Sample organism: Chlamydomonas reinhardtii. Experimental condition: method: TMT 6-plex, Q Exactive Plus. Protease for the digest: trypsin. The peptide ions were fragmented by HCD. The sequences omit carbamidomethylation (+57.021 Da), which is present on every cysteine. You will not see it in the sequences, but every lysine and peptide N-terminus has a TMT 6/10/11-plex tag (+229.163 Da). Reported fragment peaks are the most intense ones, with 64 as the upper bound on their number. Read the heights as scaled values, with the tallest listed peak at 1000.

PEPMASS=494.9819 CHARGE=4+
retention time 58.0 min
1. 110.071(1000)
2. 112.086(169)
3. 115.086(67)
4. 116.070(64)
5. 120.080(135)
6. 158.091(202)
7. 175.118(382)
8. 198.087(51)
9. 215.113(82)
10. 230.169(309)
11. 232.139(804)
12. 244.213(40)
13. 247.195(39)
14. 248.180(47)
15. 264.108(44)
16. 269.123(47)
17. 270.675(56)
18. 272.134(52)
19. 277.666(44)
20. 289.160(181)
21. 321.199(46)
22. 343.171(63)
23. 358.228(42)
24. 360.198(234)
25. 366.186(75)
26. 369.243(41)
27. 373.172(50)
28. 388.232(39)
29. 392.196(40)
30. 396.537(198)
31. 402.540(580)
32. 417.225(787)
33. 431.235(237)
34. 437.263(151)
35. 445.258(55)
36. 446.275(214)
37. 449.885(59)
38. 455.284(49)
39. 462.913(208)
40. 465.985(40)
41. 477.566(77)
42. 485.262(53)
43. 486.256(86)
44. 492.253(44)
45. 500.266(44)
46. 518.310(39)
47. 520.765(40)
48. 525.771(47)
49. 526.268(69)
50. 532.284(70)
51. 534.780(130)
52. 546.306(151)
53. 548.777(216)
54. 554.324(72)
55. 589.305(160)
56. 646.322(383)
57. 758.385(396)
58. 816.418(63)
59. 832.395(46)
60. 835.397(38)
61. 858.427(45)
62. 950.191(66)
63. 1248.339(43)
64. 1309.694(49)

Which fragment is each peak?
ion	m/z
y1	175.118
y2	232.139
y3	289.160
y4	360.198
y5	431.235
y6	532.284
y7	589.305
y8	646.322
y9^2+	392.196
b5^2+	417.225
y1-NH3	158.091
y2-NH3	215.113
y3-NH3	272.134
y4-NH3	343.171
b3-NH3	554.324
b3-NH3^2+	277.666
b5-NH3	816.418
b8-H3PO4^2+	548.777
H immonium	110.071
R-NH3 immonium	112.086
F immonium	120.080
intact tag	230.169

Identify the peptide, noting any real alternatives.
RANFDHS[Phospho]GHGGTAAGGR
Certainty: 99%

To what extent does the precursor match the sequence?
The error is +1.0 ppm, given a calculated m/z of 494.9814.

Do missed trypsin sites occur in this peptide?
The missed-cleavage count is 1, with no cut after R1.

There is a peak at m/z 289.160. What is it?
The peak at m/z 289.160 is the ion y3, which here means the last 3 residues (GGR), charge 1+.